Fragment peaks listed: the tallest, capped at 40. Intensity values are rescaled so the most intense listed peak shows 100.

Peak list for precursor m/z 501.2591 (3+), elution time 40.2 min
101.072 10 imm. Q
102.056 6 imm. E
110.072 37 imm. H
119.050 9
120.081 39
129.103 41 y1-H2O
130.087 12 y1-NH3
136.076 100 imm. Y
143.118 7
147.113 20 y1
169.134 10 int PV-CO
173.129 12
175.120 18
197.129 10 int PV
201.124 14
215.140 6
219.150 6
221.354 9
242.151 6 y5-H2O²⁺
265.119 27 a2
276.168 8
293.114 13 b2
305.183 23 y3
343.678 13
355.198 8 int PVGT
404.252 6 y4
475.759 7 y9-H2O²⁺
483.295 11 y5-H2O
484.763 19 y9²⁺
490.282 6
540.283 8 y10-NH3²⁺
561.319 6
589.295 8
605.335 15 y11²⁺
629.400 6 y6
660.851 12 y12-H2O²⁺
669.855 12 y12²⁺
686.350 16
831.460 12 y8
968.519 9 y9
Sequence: YELQHSDKPVGTK, probability 99%
Molecular formula: C66H104N18O22; Error: -1.2 ppm; Share of listed intensity explained: 71%; Cleavages seen: 8 of 12; Source protein: Ubiquitin carboxyl-terminal hydrolase 7 (USP7, Q93009); Position in protein: 265-277; Organism: Homo sapiens; Stretches of unproven order: L3-Q4, S6-D7, K8-P9, G11-T12

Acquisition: Material from Homo sapiens was analysed. Sample conditions: material: bladder tissue; method: LC-MS/MS, Q Exactive HF. Note that fragmentation was by HCD.